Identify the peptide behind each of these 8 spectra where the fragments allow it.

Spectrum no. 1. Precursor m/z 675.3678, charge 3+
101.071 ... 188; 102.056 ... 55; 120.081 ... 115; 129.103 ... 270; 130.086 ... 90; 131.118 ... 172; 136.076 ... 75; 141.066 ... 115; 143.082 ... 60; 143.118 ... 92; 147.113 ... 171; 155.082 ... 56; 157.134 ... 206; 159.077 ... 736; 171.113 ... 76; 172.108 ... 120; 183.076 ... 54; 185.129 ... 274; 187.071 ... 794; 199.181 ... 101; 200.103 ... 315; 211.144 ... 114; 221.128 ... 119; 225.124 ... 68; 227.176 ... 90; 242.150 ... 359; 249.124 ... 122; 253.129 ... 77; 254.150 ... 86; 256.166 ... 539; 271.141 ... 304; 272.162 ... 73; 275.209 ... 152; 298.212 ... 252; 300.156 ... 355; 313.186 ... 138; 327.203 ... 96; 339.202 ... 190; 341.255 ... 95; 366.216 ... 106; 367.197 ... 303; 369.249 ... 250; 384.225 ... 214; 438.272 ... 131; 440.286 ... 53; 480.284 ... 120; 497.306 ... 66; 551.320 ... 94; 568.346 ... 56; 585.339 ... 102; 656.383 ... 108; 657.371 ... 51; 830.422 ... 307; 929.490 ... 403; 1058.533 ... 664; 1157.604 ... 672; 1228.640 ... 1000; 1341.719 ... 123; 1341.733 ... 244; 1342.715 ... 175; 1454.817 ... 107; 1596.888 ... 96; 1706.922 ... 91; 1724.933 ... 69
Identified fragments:
- y1 +K, 147.11
- y2 +K, 275.21
- y3 +Y, 438.27
- y4 +F, 585.34
- y5 +A, 656.38
- y6 +C[+71.0371], 830.42
- y7 +V, 929.49
- y8 +E, 1058.53
- y9 +V, 1157.60
- y10 +A, 1228.64
- y11 +L, 1341.72
- y12 +L, 1454.82
- y14 +AA, 1596.89
- y15 +Q, 1724.93
- b2 +DA, 187.07
- b3 +I, 300.16
- y1-18, 129.10
- y1-17, 130.09
- y15-18, 1706.92
- a2, 159.08
- a3, 272.16
- internal AA, 143.08
- internal AV-28, 143.12
- internal AI-28, 157.13
- internal AV, 171.11
- internal QA-28, 172.11
- internal AI, 185.13
- internal LL-28, 199.18
- internal QA, 200.10
- internal LL, 227.18
- internal IQ, 242.15
- internal AAL, 256.17
- internal QAA, 271.14
- internal ALL, 298.21
- internal AIQ, 313.19
- internal AALL, 369.25
- internal AIQA, 384.23
- immonium Q, 101.07
- immonium E, 102.06
- immonium F, 120.08
- immonium Y, 136.08
- y11 iso1, 1342.72
Suggested sequence: DAIQAALLAVEVC[+71.0371]AFYKK (highly likely)
Source protein: Phosphoglucomutase (pgcA, P18159)

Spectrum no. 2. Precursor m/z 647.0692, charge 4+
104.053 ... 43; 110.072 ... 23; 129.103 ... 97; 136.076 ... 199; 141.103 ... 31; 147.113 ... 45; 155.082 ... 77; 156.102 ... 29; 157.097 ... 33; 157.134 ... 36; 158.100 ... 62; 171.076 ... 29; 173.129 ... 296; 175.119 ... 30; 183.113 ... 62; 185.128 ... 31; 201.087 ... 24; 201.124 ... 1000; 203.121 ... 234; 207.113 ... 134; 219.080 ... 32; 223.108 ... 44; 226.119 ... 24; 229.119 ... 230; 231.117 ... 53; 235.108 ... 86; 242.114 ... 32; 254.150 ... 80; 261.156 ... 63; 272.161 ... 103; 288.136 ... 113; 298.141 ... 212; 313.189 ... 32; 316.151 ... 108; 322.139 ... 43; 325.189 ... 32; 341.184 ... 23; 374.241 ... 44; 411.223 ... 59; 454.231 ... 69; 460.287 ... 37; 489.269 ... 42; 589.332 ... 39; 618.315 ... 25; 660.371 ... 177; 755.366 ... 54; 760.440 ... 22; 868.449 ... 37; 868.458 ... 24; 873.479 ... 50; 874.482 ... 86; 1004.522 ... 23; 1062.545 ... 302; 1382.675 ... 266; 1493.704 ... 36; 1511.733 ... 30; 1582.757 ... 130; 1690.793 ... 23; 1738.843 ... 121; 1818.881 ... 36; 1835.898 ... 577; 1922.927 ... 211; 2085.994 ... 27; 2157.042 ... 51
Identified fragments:
- y1 +K, 147.11
- y2 +N, 261.16
- y3 +I, 374.24
- y4 +D, 489.27
- y5 +E, 618.32
- y6 +H, 755.37
- y7 +I, 868.45
- y11, 1382.68
- y13 +AE, 1582.76
- y15 +GV, 1738.84
- y16 +P, 1835.90
- y17 +S, 1922.93
- y18 +Y, 2085.99
- y19 +A, 2157.04
- b2 +DL, 229.12
- b3 +S, 316.15
- y1-18, 129.10
- y12-18, 1493.70
- y16-17, 1818.88
- b3-18, 298.14
- b4-18, 411.22
- a2, 201.12
- internal PG, 155.08
- internal GV, 157.10
- internal LA-28, 157.13
- internal LA, 185.13
- internal AE, 201.09
- internal AY-28, 207.11
- internal AY, 235.11
- internal SPG, 242.11
- internal PGV, 254.15
- internal SLA, 272.16
- internal AYS, 322.14
- internal PGVA, 325.19
- internal SPGV, 341.18
- internal PGVAE, 454.23
- immonium H, 110.07
- immonium Y, 136.08
Suggested sequence: DLSLAYSPGVAEPC[+71.0371]KDIHEDINK (highly likely)
Source protein: Bifunctional malic/malolactic enzyme (ytsJ, O34962)

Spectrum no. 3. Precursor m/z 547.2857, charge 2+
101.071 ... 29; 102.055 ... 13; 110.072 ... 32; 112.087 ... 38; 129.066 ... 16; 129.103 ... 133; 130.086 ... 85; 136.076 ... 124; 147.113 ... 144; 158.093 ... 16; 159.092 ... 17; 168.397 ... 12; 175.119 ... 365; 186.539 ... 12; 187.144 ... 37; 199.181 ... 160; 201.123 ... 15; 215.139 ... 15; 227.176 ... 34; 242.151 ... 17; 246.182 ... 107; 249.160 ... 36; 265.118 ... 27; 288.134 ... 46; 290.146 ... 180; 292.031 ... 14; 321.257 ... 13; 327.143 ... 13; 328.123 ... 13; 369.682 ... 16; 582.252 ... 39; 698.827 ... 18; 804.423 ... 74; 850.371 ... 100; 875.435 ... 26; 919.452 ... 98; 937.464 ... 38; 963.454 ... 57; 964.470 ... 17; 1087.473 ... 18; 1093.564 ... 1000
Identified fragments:
- y1 +R, 175.12
- y2 +D, 290.15
- y4 +YE, 582.25
- y5(2+) +R, 369.68
- b2 +IL, 227.18
- b6, 804.42
- b7 +D, 919.45
- y1-17, 158.09
- y6-17, 850.37
- y7-17, 963.45
- a2, 199.18
- precursor, 1093.56
- immonium E, 102.06
- immonium R-17, 112.09
- immonium Y, 136.08
Suggested sequence: ILERYEDR (almost certain)
Monoisotopic mass: 1092.5564 Da

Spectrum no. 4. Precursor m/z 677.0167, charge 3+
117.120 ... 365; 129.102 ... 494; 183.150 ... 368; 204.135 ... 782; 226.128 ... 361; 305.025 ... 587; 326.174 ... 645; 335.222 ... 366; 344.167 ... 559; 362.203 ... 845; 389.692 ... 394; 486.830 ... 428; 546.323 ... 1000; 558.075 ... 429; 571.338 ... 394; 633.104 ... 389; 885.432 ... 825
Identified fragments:
- y2 +GK, 204.14
- y4 +GT, 362.20
- y6 +AI, 546.32
- b3 +M[+15.9949]PV, 344.17
- b8, 885.43
- y1-18, 129.10
- internal DPL, 326.17
Suggested sequence: M[+15.9949]PVLIAEDPLDC[+71.0371]VAIGTGK (highly likely)
Source protein: Cell shape-determining protein MreB (mreB, Q01465)

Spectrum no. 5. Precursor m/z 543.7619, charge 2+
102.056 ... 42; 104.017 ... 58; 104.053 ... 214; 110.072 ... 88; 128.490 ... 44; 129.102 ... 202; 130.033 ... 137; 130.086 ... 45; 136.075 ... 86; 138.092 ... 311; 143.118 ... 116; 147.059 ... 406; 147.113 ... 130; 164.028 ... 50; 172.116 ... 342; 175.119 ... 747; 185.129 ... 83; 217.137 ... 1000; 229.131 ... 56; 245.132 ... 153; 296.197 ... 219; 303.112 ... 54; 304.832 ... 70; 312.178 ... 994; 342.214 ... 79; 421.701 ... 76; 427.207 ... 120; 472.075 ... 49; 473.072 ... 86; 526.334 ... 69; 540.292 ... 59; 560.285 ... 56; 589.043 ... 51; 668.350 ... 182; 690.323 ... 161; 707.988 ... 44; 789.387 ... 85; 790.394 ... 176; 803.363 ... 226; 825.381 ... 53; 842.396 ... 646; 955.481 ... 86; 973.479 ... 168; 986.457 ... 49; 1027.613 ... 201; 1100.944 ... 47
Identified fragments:
- y1 +R, 175.12
- y2 +H, 312.18
- y3 +D, 427.21
- y4 +L, 540.29
- y5 +Q, 668.35
- y6 +C[+71.0371], 842.40
- y6(2+), 421.70
- y7 +L, 955.48
- b2 +ML, 245.13
- a2, 217.14
- internal C[+71.0371]Q, 303.11
- immonium M, 104.05
- immonium H, 110.07
Suggested sequence: MLC[+71.0371]QLDHR (highly likely)
Source protein: Glutamate synthase [NADPH] large chain (gltA, P39812)

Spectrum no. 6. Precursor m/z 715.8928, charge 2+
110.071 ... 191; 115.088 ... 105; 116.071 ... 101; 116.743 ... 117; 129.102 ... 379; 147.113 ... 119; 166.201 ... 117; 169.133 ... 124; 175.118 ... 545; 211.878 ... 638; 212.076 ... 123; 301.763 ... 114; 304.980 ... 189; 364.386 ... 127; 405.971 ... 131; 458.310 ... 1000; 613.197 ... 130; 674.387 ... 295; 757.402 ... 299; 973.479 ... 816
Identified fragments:
- y1 +R, 175.12
- y4 +IGL, 458.31
- y6 +TD, 674.39
- b6, 757.40
- b8 +TD, 973.48
Suggested sequence: RVC[+71.0371]LVDTDIGLR (highly likely)
Source protein: Septum site-determining protein MinD (minD, Q01464)

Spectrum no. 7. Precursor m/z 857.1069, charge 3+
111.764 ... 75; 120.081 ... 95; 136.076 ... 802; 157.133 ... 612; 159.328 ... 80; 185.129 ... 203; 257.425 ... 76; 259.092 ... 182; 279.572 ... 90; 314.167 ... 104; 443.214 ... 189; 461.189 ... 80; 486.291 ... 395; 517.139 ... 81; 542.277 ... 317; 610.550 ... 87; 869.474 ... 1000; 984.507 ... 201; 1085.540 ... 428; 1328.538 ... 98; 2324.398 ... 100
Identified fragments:
- y4, 486.29
- y8, 869.47
- y9 +D, 984.51
- y10 +T, 1085.54
- b2 +AL, 185.13
- b3 +E, 314.17
- b4 +E, 443.21
- b5 +V, 542.28
- a2, 157.13
- internal EE, 259.09
- immonium F, 120.08
- immonium Y, 136.08
Suggested sequence: ALEEVIYFASYVVTDPANTPLEK (highly likely)
Monoisotopic mass: 2568.2999 Da
Source protein: DNA-directed RNA polymerase subunit beta' (rpoC, P37871)

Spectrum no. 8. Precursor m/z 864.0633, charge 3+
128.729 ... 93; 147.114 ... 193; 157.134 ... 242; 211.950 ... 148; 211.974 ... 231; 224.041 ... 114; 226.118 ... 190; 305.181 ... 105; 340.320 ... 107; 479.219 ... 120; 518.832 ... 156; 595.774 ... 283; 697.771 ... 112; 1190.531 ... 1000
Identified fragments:
- y1 +K, 147.11
- y3 +SA, 305.18
- y11, 1190.53
- y11(2+), 595.77
- a2, 157.13
- internal PQ, 226.12
Suggested sequence: ALDQANAMAELNSAPQDDMADLSAK (about even)

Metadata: The specimen is from Bacillus subtilis subsp. subtilis str. 168. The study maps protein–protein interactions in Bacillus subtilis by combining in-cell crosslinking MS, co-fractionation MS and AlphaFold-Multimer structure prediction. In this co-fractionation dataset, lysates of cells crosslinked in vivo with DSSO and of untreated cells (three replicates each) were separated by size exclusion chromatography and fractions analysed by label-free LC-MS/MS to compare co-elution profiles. The protease used was trypsin. The data come from Q Exactive.